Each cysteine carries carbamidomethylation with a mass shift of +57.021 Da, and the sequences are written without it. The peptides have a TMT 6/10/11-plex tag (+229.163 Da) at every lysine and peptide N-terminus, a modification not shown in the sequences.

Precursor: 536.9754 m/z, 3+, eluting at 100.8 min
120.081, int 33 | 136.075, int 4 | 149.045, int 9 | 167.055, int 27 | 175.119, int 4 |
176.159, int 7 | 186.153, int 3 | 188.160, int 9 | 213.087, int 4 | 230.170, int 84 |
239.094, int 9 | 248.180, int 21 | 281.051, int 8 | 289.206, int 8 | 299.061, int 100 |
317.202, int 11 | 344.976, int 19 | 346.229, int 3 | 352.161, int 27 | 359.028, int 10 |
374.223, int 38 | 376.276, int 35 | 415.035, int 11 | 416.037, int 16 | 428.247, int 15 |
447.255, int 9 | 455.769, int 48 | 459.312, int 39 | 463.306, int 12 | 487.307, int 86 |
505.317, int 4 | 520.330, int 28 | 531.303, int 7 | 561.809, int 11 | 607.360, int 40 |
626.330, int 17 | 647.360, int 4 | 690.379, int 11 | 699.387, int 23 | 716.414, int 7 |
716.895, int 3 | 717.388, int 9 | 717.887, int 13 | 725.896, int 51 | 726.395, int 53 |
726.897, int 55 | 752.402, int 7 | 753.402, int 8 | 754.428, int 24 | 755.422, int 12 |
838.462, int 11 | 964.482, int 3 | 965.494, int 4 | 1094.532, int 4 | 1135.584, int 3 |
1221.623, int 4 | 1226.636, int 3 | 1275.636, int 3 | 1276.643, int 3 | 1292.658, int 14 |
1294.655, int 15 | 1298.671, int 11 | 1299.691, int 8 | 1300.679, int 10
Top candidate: SGIPDRFSGSK
Confidence in the match: near certain
Mods: only the fixed ones | Molecular formula: C65[13C]8H119N17[15N]2O21 | Precursor mass error: +0.4 ppm | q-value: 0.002 | Protein: Immunoglobulin lambda variable 1-51 (IGLV1-51, P01701) | Residues: 76-86 | Taxon: Homo sapiens | Precursor neutral mass: 1607.904 Da | Cleavage: one end was not made by the enzyme | Stretches of unproven order: P4-D5
Interpreted peaks: [(120.08, "immonium F"), (213.09, "int PD"), (230.17, "tag ion"), (289.21, "a(1)+"), (317.20, "b(1)+"), (346.23, "a(2)+"), (374.22, "b(2)+"), (376.28, "y(1)+"), (428.25, "b(6)++"), (447.26, "y(6)-NH3++"), (455.77, "y(6)++"), (459.31, "a(3)+"), (463.31, "y(2)+"), (487.31, "b(3)+"), (520.33, "y(3)+"), (531.30, "parent-NH3+++"), (561.81, "y(8)++"), (607.36, "y(4)+"), (699.39, "b(5)+"), (754.43, "y(5)+"), (838.46, "b(6)-NH3+")]

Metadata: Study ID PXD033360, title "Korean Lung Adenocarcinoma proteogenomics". The sample derives from Homo sapiens. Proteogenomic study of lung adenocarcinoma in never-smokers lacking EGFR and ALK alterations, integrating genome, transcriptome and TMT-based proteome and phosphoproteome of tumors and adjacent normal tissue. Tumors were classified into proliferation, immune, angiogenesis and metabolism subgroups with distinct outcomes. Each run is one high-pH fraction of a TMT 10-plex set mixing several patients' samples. Conditions of this sample: material: lung tissue; clinical group: never-smoker lung adenocarcinoma without EGFR or ALK alteration; extract: tryptic peptides, high-pH reversed-phase fraction, global proteome; fraction: 3. Digestion protease: trypsin. Instrument: Q Exactive, HCD.